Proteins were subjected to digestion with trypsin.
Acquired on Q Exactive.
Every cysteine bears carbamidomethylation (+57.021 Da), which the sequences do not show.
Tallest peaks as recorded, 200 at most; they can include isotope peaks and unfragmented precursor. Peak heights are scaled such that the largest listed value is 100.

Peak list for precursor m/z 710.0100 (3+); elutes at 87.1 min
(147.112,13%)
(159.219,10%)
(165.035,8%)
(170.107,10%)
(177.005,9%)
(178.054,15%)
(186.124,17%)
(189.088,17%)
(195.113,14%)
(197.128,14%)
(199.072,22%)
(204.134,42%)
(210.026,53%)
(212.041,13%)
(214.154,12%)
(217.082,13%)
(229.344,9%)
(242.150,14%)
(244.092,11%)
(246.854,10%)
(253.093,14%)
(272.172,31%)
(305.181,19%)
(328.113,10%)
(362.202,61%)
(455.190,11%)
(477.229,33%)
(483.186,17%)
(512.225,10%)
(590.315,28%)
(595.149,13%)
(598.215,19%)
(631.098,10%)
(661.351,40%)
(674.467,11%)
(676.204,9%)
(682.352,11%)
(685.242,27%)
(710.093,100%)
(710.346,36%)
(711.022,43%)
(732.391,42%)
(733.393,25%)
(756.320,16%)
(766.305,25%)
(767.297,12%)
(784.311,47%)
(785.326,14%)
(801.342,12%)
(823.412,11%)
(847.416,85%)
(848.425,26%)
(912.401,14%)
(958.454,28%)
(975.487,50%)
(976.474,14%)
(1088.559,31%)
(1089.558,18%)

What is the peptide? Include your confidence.
DTEHDSVKQLQDAALDGTGK - 99%

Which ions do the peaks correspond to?
y1 (147.112), y2-H2O (186.124), a2 (189.088), b2-H2O (199.072), y2 (204.134), int. QL-CO (214.154), b2 (217.082), int. QL (242.150), int. QD (244.092), int. HD (253.093), y3 (305.181), b3-H2O (328.113), y4 (362.202), a4 (455.190), y5 (477.229), b4 (483.186), b9-NH3^2+ (512.225), y6 (590.315), b5 (598.215), y7 (661.351), b6 (685.242), y8 (732.391), y8 iso1 (733.393), a7 (756.320), b7-H2O (766.305), b7 (784.311), y16^2+ (823.412), y9 (847.416), y9 iso1 (848.425), b8 (912.401), y10-NH3 (958.454), y10 (975.487), y11 (1088.559), y11 iso1 (1089.558)

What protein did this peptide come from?
Uncharacterized protein (LtaPh_1500700, A0A640KBX9, Leishmania tarentolae), residues 272 to 291.

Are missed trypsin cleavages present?
The enzyme failed to cut after K8, giving a count of 1.

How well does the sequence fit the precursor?
Referenced to the computed m/z of 710.0099, the error is +0.1 ppm.

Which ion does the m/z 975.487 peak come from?
At m/z 975.487: y10, corresponding to the last 10 residues (QDAALDGTGK), charge 1+.